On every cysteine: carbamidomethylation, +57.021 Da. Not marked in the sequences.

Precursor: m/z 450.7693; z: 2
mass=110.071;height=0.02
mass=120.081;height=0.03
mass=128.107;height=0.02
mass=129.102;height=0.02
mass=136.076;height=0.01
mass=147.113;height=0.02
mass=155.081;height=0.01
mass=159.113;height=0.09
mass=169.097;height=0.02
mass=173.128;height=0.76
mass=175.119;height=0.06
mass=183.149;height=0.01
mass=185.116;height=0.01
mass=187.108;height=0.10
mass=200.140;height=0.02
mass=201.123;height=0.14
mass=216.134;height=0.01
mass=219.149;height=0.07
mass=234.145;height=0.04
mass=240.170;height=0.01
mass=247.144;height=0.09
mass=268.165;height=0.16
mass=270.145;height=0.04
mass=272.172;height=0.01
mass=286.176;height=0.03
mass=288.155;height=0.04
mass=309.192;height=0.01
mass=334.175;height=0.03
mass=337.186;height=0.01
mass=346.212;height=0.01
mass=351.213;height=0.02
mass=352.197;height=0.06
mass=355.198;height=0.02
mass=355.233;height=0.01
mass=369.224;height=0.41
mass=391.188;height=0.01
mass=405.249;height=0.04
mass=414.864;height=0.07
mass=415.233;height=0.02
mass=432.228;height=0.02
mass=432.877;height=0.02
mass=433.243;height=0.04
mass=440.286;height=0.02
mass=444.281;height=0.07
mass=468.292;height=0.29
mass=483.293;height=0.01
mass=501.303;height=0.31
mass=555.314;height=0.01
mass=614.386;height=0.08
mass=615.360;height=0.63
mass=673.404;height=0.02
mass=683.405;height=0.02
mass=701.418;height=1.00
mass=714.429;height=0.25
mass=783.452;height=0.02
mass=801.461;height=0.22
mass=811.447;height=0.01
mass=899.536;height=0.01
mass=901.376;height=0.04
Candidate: VSVFVPPR (99%)
Molecular formula: C43H69N11O10 | Precursor mass error: +1.3 ppm | Matched intensity: 48% | Bond coverage: 7 of 7 | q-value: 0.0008
Matched peaks: 615.36 y5, 369.22 y3, 468.29 y4, 714.43 y6, 801.46 y7, 268.17 b3-H2O, 187.11 b2, 247.14 int(VF), 159.11 a2, 219.15 int(VF-CO), 175.12 y1, 352.20 y3-NH3, 433.24 b4, 405.25 a4, 334.18 int(SVF), 120.08 Imm-F, 286.18 b3, 169.10 b2-H2O, 783.45 y7-H2O, 415.23 b4-H2O, 351.21 y3-H2O, 272.17 y2, 346.21 int(VFV)

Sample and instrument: Sample: Homo sapiens. Recorded for this sample: strain: Jurkat T cells with Raji B cells; material: cell lysate; extract: Strep-Tactin affinity purification of PD-1 complexes. Enzyme: trypsin. Note that the instrument was Orbitrap Fusion Lumos. Fragment peaks have been charge-reduced to 1+ wherever their charge could be determined.